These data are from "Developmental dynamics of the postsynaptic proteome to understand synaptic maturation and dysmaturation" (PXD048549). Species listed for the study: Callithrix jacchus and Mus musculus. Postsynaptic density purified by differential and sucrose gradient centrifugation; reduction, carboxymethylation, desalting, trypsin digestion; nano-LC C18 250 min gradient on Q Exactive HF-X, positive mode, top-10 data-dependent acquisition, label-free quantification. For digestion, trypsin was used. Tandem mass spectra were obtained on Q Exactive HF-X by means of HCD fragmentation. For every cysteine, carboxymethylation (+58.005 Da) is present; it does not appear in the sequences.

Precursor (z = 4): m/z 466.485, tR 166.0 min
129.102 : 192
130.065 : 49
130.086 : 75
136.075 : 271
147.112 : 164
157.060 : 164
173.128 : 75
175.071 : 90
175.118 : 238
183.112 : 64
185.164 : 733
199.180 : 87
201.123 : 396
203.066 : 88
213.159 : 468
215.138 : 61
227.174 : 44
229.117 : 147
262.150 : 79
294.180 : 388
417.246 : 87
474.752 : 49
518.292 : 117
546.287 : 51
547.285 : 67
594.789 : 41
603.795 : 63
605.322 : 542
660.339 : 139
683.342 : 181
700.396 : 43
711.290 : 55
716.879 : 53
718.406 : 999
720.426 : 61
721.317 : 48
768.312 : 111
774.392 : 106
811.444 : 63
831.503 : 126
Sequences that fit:
1. SDIDLLEEHKHEIER: 99%
Mods: none
Molecular formula: C79H127N23O29
Cleavages seen: 11 of 14
Explained peaks:
129.102 : 192 unknown
130.065 : 49 unknown
130.086 : 75 unknown
136.075 : 271 unknown
147.112 : 164 unknown
157.060 : 164 unknown
173.128 : 75 unknown
175.071 : 90 a2
175.118 : 238 y1
183.112 : 64 unknown
185.164 : 733 unknown
199.180 : 87 unknown
201.123 : 396 unknown
203.066 : 88 b2
213.159 : 468 unknown
215.138 : 61 unknown
227.174 : 44 unknown
229.117 : 147 unknown
262.150 : 79 unknown
294.180 : 388 unknown
417.246 : 87 y3
474.752 : 49 y7 2+
518.292 : 117 unknown
546.287 : 51 y4
547.285 : 67 unknown
594.789 : 41 y9-H2O 2+
603.795 : 63 y9 2+
605.322 : 542 unknown
660.339 : 139 y10 2+
683.342 : 181 y5
700.396 : 43 unknown
711.290 : 55 unknown
716.879 : 53 y11 2+
718.406 : 999 unknown
720.426 : 61 unknown
721.317 : 48 unknown
768.312 : 111 unknown
774.392 : 106 y12 2+
811.444 : 63 y6
831.503 : 126 unknown